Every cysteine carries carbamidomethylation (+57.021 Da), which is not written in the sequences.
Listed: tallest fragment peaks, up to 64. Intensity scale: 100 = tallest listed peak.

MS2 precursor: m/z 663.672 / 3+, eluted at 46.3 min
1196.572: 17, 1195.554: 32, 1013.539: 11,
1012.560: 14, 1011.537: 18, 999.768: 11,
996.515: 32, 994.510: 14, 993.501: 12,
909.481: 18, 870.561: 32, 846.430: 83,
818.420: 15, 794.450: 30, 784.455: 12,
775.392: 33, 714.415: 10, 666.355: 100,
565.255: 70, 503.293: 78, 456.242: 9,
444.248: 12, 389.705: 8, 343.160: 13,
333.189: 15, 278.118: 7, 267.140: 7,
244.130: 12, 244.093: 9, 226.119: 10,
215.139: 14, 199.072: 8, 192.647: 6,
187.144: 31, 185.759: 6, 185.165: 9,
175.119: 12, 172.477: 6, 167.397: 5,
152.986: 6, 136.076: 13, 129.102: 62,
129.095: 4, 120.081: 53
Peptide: RNYMPLAFSDKYGLGTR
Confidence: secure
Next best: none found
Modifications: none
Monoisotopic mass: 1987.9938 Da
Bonds covered: 10 of 16
Protein match: Dynactin subunit 4 (DCTN4, Q9UJW0)
Residues: 171-187
Order not fixed by the main ion series: R1-M4, P5-L6, G13-L14, G15-T16
Marked peaks: y1 +R = 175.119, y3 +GT = 333.189, y5 +GL = 503.293, y6 +Y = 666.355, y7 +K = 794.450, y8 +D = 909.481, y9 +S = 996.515, b4 = 565.255, b6 +PL = 775.392, b7 +A = 846.430, b8 +F = 993.501, b10 +SD = 1195.554, DK internal = 244.130, immonium F = 120.081, immonium Y = 136.076, b8 13C = 994.510

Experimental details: Sample source (organism): Homo sapiens. Enzyme: trypsin. Acquired with HCD fragmentation.